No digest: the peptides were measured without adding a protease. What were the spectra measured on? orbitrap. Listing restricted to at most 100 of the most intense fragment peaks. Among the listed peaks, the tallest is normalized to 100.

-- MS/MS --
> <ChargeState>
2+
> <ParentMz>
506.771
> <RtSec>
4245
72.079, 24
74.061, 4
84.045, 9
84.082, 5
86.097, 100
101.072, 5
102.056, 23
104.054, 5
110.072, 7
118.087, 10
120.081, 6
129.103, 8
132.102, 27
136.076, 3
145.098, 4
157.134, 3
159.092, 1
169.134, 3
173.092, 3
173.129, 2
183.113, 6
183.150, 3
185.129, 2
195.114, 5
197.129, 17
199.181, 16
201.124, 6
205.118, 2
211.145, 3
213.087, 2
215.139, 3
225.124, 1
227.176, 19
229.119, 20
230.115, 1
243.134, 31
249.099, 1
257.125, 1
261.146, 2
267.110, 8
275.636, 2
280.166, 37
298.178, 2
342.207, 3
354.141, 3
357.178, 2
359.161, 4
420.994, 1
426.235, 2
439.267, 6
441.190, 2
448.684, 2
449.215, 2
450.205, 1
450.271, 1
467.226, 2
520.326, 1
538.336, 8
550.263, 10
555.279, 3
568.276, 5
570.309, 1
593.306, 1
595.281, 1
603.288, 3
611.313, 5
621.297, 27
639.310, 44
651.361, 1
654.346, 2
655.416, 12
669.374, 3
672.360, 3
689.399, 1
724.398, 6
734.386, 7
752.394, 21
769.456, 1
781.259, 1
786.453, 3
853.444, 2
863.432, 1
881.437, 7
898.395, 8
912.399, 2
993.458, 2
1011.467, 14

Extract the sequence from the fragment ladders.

The precursor ion (m/z 506.771, charge 2+) has a neutral mass of 1011.527 Da.

We read the b series from the N-terminus, starting from a proton (1.007):
b2 267.110: +266.103 = a gap consistent with E + H
b3 354.141: +87.031 = S
b4 467.226: +113.085 = L/I
b5 568.276: +101.050 = T
b6 639.310: +71.034 = A
b7 752.394: +113.084 = L/I
b8 881.437: +129.043 = E
The gap from the last b ion to the whole peptide (MH+, less water) is 113.09, which corresponds to L/I

What the steps support is [266.103]SLTALEL; they leave the rest open. Mass does not tell L from I, so L stands for either.

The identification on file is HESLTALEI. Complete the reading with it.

HE accounts for the 266.103 gap (calc. 266.102).
Its calculated mass is 1011.524 Da, and the precursor gives 1011.527.

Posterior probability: 0.99
Peak assignments:
| m/z | ion |
|---|---|
| 74.06 | immonium T |
| 84.05 | immonium E-H2O |
| 86.10 | immonium L/I |
| 102.06 | immonium E |
| 110.07 | immonium H |
| 132.10 | y1 |
| 145.10 | internal TA-CO |
| 157.13 | internal AL-CO |
| 173.09 | internal TA |
| 173.13 | internal SL-CO |
| 183.11 | internal SL-H2O |
| 185.13 | internal AL |
| 197.13 | internal LT-H2O |
| 201.12 | internal SL |
| 215.14 | internal LT |
| 243.13 | y2-H2O |
| 249.10 | b2-H2O |
| 261.15 | y2 |
| 267.11 | b2 |
| 275.64 | b5-H2O²⁺ |
| 354.14 | b3 |
| 449.22 | b4-H2O |
| 467.23 | b4 |
| 550.26 | b5-H2O |
| 568.28 | b5 |
| 611.31 | a6 |
| 621.30 | b6-H2O |
| 639.31 | b6 |
| 724.40 | a7 |
| 734.39 | b7-H2O |
| 752.39 | b7 |
| 853.44 | a8 |
| 863.43 | b8-H2O |
| 881.44 | b8 |